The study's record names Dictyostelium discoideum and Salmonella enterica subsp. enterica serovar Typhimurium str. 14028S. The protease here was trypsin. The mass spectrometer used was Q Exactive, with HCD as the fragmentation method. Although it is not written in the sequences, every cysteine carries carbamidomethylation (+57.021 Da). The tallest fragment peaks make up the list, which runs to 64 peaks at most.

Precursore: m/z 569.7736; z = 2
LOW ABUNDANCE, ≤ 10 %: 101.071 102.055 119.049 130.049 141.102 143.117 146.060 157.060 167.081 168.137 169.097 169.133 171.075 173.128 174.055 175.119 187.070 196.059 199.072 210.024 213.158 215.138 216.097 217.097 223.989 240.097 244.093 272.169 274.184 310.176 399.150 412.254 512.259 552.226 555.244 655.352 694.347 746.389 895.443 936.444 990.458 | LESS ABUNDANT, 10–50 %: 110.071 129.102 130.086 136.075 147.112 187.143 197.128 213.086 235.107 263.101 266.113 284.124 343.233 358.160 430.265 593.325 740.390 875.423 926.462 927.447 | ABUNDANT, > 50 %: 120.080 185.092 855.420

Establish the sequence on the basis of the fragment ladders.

With m/z 569.7736 and charge 2+, the precursor has a neutral mass of 1137.533 Da.

Start at 19.018 (water plus a proton) and follow the y series from the C-terminus:
y1 147.112: +128.094 = K
y3 343.233: +196.121 = a gap consistent with P + V
y4 430.265: +87.032 = S
y5 593.325: +163.060 = Y
y6 740.390: +147.065 = F
y7 855.420: +115.030 = D
y8 926.462: +71.042 = A
Interval from the last y ion to the full peptide (MH+): 212.08 = a gap consistent with D + P

The b ions, taken from the N-terminus, build up from a proton (1.007):
b2 213.086: +212.079 = a gap consistent with D + P
b3 284.124: +71.038 = A
b4 399.150: +115.026 = D

Combined: [gap 212.079]ADFYS[gap 196.121]K. These steps give only the mass of each gap.

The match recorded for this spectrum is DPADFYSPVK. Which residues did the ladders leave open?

DP weighs 212.080, for the gap of 212.079.
PV weighs 196.121, for the gap of 196.121.
Calculated mass 1137.534 Da; observed 1137.533 Da.

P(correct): 0.99
Peak identities: F immonium (120.080); y1-18 (129.102); y1-17 (130.086); Y immonium (136.075); int(PA-28) (141.102); y1 (147.112); int(PA) (169.097); int(PV-28) (169.133); a2 (185.092); int(AD) (187.070); int(PV) (197.128); b2 (213.086); int(DF-28) (235.107); int(DF) (263.101); b3-18 (266.113); b3 (284.124); y3 (343.233); b4 (399.150); y4-18 (412.254); y4 (430.265); y9^2 (512.259); y5 (593.325); y6 (740.390); y7 (855.420); y8 (926.462)